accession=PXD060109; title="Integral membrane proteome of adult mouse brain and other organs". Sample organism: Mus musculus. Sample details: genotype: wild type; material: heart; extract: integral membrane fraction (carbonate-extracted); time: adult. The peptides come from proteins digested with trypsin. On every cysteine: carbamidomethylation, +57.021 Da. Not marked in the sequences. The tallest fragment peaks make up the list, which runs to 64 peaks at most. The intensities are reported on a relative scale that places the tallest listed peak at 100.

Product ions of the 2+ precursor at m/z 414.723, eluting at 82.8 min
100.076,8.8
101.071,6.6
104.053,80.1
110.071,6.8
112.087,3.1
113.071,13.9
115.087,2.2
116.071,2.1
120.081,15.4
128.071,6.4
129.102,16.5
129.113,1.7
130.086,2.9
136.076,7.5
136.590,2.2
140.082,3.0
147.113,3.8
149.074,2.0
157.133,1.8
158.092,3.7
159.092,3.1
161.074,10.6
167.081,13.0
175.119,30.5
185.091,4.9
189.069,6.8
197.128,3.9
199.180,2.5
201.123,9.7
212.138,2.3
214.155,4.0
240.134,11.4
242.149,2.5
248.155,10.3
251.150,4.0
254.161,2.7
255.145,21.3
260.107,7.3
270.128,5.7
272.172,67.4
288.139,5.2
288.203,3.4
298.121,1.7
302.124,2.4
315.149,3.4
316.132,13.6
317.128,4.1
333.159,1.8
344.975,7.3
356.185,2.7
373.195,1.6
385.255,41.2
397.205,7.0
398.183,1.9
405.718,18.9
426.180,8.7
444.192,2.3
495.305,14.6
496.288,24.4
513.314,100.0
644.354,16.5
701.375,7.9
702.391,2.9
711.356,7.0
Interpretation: [Formyl]-VGMQIPR
P(correct): 90%
Molecular formula: C35H61N11O10S
Monoisotopic mass: 827.4324 Da
Explained intensity: 76%
Bonds covered: 6 of 6
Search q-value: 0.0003
Protein: NADH-ubiquinone oxidoreductase 75 kDa subunit, mitochondrial (Ndufs1, Q91VD9)
Position in protein: 56-62
Taxon: Mus musculus
Peaks accounted for:
| m/z | ion |
|---|---|
| 175.119 | y1 |
| 272.172 | y2 |
| 385.255 | y3 |
| 513.314 | y4 |
| 644.354 | y5 |
| 701.375 | y6 |
| 128.071 | b1 |
| 185.091 | b2 |
| 316.132 | b3 |
| 444.192 | b4 |
| 158.092 | y1-NH3 |
| 254.161 | y2-H2O |
| 255.145 | y2-NH3 |
| 495.305 | y4-H2O |
| 496.288 | y4-NH3 |
| 167.081 | b2-H2O |
| 298.121 | b3-H2O |
| 426.180 | b4-H2O |
| 100.076 | a1 |
| 288.139 | a3 |
| 405.718 | prec-H2O²⁺ |
| 161.074 | int. GM-CO |
| 189.069 | int. GM |
| 214.155 | int. QI-CO |
| 242.149 | int. QI |
| 260.107 | int. MQ |
| 317.128 | int. GMQ |
| 101.071 | imm Q |
| 104.053 | imm M |
| 112.087 | imm R-NH3 |
| 129.113 | imm R |